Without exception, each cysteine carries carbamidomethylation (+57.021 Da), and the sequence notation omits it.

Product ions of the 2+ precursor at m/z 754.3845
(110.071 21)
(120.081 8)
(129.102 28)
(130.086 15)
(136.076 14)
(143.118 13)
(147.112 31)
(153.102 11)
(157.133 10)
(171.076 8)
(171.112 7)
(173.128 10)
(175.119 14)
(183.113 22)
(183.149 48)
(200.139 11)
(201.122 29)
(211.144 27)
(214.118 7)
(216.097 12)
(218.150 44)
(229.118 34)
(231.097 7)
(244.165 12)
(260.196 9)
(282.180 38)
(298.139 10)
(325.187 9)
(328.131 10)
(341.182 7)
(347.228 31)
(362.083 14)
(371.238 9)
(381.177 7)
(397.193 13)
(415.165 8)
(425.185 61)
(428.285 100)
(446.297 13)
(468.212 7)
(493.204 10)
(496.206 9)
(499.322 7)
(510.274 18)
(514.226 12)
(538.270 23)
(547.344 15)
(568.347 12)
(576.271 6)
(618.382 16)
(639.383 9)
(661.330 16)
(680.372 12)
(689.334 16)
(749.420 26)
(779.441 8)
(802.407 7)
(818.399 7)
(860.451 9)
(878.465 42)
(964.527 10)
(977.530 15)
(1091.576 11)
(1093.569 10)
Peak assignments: y1 +K (147.112); y2 +I (260.196); y3 +S (347.228); y4 +V (446.297); y5 +T (547.344); y6 +A (618.382); y7 +M (749.420); y8 +E (878.465); y9 +V (977.530); y10 +N (1091.576); b2 +LD (229.118); y1-18 (129.102); y1-17 (130.086); y4-18 (428.285); y8-18 (860.451); y13-17^2+ (689.334); b3-18 (298.139); a2 (201.122)
Putative IDs:
  LDSTNVEMATVSIK 0.99
Modified residues: none | Formula: C63H110N16O24S | Theoretical neutral mass: 1506.7600 Da | Precursor error: -3.7 ppm | Intensity explained: 40% | Protein: Proteasome subunit alpha type (A0A3Q0KE53) | Order taken from the database: L1-D2, S3-T4

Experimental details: Sample species: Schistosoma mansoni. Conditions of this sample: material: male posterior third (back end); time: adult, 45 days after mouse infection; sex: male. Digested with trypsin.